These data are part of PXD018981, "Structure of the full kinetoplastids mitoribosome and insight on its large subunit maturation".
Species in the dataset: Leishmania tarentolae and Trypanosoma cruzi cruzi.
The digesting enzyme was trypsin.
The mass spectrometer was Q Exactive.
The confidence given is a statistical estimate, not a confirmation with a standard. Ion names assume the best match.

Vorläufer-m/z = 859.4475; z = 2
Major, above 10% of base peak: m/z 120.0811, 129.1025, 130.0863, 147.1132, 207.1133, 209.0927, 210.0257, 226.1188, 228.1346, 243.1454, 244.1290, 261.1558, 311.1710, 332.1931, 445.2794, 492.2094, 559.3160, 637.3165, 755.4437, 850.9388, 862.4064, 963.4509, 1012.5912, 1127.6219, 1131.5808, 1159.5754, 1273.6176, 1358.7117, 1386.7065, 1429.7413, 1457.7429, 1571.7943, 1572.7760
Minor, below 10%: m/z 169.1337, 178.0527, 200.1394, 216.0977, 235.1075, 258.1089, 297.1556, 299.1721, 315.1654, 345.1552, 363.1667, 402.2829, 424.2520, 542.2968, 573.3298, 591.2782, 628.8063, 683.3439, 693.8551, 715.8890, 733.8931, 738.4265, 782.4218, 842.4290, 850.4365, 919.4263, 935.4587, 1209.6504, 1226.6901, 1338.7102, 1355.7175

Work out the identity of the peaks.
147.1132 (y1 +K), 261.1558 (y2 +N), 332.1931 (y3 +A), 445.2794 (y4 +L), 559.3160 (y5 +N), 755.4437 (y7 +PV), 1012.5912 (y9 +RT), 1127.6219 (y10 +D), 1226.6901 (y11 +V), 1355.7175 (y12 +E), 235.1075 (b2 +FS), 363.1667 (b3 +Q), 492.2094 (b4 +E), 591.2782 (b5 +V), 862.4064 (b7 +DR), 963.4509 (b8 +T), 1159.5754 (b10 +PV), 1273.6176 (b11 +N), 637.3165 (b11²⁺), 1386.7065 (b12 +L), 693.8551 (b12²⁺), 1457.7429 (b13 +A), 1571.7943 (b14 +N), 129.1025 (y1-H2O), 130.0863 (y1-NH3), 243.1454 (y2-H2O), 244.1290 (y2-NH3), 315.1654 (y3-NH3), 542.2968 (y5-NH3), 1209.6504 (y11-NH3), 1338.7102 (y12-NH3), 733.8931 (y13-NH3²⁺), 345.1552 (b3-H2O), 628.8063 (b11-NH3²⁺), 207.1133 (a2), 935.4587 (a8), 1131.5808 (a10), 1358.7117 (a12), 1429.7413 (a13), 850.4365 (prec-H2O²⁺), 850.9388 (prec-NH3²⁺), 200.1394 (internal NL-CO), 216.0977 (internal SQ), 228.1346 (internal NL), 258.1089 (internal QE), 299.1721 (internal NLA), 311.1710 (internal PVN), 120.0811 (imm. F)

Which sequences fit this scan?
FSQEVDRTPVNLANK (99%)

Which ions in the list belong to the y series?
y1, y2, y3, y4, y5, y7, y9, y10, y11 and y12.